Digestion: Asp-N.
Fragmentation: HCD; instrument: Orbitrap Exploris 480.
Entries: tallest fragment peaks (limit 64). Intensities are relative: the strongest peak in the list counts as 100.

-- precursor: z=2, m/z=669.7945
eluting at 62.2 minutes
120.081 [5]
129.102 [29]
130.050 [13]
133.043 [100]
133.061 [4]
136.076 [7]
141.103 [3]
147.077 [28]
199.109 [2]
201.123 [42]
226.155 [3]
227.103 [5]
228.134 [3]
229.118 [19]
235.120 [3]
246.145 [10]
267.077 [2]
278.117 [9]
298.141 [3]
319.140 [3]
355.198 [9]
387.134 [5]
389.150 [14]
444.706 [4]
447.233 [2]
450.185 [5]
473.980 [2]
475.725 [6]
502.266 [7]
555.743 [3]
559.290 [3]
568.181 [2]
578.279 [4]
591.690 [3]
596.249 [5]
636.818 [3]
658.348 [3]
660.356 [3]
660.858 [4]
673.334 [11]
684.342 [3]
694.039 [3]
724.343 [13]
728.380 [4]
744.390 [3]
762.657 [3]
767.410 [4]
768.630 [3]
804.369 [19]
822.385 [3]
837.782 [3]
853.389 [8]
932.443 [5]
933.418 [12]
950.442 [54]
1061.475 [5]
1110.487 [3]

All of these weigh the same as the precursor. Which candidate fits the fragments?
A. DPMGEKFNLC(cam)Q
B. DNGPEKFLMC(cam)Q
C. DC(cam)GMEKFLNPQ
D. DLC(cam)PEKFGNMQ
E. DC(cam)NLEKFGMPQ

D, i.e. DLC(cam)PEKFGNMQ. The b and y ions that match come to 1 for A, 1 for B, 1 for C, 11 for D and 1 for E.

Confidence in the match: 99%
Assigned peaks: immonium F 120.08 | y1-NH3 130.05 | immonium C(cam) 133.04 | y1 147.08 | internal PE-CO 199.11 | a2 201.12 | internal PE 227.10 | b2 229.12 | y2 278.12 | internal FGN 319.14 | internal PEK 355.20 | internal C(cam)PE 387.13 | b3 389.15 | internal KFGN 447.23 | internal FGNM 450.19 | y8 2+ 475.73 | internal PEKF 502.27 | y9 2+ 555.74 | internal PEKFG 559.29 | y5 596.25 | internal PEKFGN 673.33 | y6 724.34 | y7 853.39 | y8-NH3 933.42 | y8 950.44 | b9 1061.48